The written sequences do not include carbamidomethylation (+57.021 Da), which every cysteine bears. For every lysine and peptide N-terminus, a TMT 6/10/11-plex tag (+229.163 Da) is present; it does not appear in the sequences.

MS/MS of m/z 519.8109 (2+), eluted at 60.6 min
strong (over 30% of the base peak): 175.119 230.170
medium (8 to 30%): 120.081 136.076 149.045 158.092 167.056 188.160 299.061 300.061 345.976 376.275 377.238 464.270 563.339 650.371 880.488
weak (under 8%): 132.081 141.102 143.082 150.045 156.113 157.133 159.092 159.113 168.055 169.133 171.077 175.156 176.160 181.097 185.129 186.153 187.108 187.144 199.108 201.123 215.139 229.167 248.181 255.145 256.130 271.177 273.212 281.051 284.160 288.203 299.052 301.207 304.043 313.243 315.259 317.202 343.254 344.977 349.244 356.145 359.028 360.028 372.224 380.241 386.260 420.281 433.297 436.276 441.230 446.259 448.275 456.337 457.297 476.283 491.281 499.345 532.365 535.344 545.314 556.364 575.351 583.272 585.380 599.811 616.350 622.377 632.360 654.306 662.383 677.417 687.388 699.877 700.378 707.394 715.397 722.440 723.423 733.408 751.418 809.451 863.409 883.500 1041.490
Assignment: FSVSTLR - very strong, 99%
Calculated monoisotopic mass: 1037.6072 Da
Precursor error: +0.0 ppm
Explained intensity: 46%
Order taken from the database: none
Assignments: 120.081 imm. F, 158.092 y1-NH3+, 175.119 y1+, 230.170 whole tag, 271.177 y2-NH3+, 288.203 y2+, 349.244 a1+, 372.224 y3-NH3+, 377.238 b1+, 436.276 a2+, 446.259 b2-H2O+, 464.270 b2+, 476.283 y4+, 535.344 a3+, 563.339 b3+, 575.351 y5+, 622.377 a4+, 632.360 b4-H2O+, 650.371 b4+, 662.383 y6+, 723.423 a5+, 733.408 b5-H2O+, 751.418 b5+

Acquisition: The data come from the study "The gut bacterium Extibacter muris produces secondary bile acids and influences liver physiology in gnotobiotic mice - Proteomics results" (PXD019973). The sample was obtained from Mus musculus. Conditions of this sample: material: liver. Protease: trypsin. Data acquired on Q Exactive HF.